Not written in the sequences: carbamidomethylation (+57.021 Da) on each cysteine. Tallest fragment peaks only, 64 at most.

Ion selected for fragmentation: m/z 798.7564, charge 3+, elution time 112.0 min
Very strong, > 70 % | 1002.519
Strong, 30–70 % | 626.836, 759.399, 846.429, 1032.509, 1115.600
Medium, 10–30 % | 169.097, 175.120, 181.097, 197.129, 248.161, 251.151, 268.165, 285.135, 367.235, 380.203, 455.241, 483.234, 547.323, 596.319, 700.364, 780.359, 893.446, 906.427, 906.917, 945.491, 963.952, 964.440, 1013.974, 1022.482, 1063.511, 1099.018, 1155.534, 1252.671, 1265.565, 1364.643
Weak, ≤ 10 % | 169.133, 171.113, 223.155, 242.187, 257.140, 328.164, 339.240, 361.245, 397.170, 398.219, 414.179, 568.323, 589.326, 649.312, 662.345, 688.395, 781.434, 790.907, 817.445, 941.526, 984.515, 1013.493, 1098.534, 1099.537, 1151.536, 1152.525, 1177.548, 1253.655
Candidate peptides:
#1 KIPVAVFEGINAGDSDYSAVITK: 60%
Observed mass: 2393.247 Da
Peak identities: y2 = 248.161, b3 = 339.240, b2 = 242.187, y10 = 1098.534, y3 = 361.245

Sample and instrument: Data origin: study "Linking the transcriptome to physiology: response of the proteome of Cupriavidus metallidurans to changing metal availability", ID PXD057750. Sample from Cupriavidus metallidurans CH34. The sample: medium: Tris-buffered mineral salt medium with sodium gluconate. Digested with trypsin. Tandem mass spectra were obtained on Orbitrap Exploris 480 by means of HCD fragmentation.